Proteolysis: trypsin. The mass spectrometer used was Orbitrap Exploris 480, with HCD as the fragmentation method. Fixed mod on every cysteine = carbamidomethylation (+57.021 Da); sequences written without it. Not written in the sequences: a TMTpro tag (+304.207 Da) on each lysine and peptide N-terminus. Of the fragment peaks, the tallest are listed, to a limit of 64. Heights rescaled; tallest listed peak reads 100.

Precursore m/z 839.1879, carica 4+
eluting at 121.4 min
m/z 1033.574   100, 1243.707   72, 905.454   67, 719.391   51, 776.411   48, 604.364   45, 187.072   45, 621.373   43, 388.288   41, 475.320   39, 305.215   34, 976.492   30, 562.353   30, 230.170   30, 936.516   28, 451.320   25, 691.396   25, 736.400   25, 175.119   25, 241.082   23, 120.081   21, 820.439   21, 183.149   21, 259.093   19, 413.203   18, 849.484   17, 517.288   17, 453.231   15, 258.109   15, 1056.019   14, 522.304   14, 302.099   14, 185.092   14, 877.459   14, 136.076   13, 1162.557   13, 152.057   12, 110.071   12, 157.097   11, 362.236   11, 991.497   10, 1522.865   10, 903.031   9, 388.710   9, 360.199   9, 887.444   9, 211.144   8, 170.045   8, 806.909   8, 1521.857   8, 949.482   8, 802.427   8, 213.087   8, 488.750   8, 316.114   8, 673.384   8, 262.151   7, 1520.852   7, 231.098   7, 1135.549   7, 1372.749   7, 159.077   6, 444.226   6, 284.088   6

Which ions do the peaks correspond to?
  175.119 y1
  262.151 y2
  522.304 y4
  621.373 y5
  736.400 y6
  849.484 y7
  936.516 y8
  1033.574 y9
  517.288 y9(2+)
  1243.707 y11
  1372.749 y12
  903.031 y13(2+)
  362.236 b1
  475.320 b2
  604.364 b3
  719.391 b4
  776.411 b5
  905.454 b6
  976.492 b7
  1162.557 b9
  991.497 b13(2+)
  1056.019 b14(2+)
  887.444 b6-H2O
  691.396 a4
  877.459 a6
  157.097 int. PS-CO
  159.077 int. GE-CO
  183.149 int. PL-CO
  185.092 int. PS
  187.072 int. GE
  211.144 int. PL
  231.098 int. EE-CO
  241.082 int. EE-H2O
  258.109 int. GEA
  259.093 int. EE
  284.088 int. EDG-H2O
  302.099 int. EDG
  316.114 int. GEE
  413.203 int. PSLD
  562.353 int. EK
  820.439 int. EEEK
  120.081 imm(F)
  305.215 cleaved tag

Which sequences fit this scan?
GLEDGEAGEEEEKEPLPSLDVFLSR
Conf.: confident